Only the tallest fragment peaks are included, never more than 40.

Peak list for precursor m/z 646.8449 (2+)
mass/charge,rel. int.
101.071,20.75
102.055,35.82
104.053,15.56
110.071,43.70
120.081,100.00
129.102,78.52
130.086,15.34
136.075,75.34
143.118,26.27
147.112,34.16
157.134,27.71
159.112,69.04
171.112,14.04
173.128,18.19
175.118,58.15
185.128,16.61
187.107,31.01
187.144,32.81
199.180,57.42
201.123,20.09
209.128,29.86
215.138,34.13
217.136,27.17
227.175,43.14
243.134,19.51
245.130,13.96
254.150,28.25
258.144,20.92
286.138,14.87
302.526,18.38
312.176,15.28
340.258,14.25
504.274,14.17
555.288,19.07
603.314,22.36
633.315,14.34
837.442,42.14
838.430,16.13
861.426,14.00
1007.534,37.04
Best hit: DGLGLC[Nethylmaleimide]ALIHR
ID confidence: 0.90
Could also be: none in contention
Explained intensity: 20%; Backbone bonds with an ion: 4 of 10; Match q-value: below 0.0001; From protein: Actinin alpha 2 (Actn2, A0A8I6ARF4); Position in protein: 256-266
What each peak is: 175.118 y1, 110.071 immonium H, 837.442 y6, 1007.534 y8, 258.144 a3, 312.176 y2, 286.138 b3, 504.274 y8++

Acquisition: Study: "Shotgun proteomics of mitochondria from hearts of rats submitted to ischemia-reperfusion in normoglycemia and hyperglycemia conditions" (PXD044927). The sample material stems from Rattus norvegicus. Conditions of this sample: material: cardiac mitochondria; treatment: ex vivo ischemia-reperfusion; medium: hyperglycemic Krebs-Henseleit buffer. The sample was digested using trypsin. These spectra were measured on Q Exactive HF.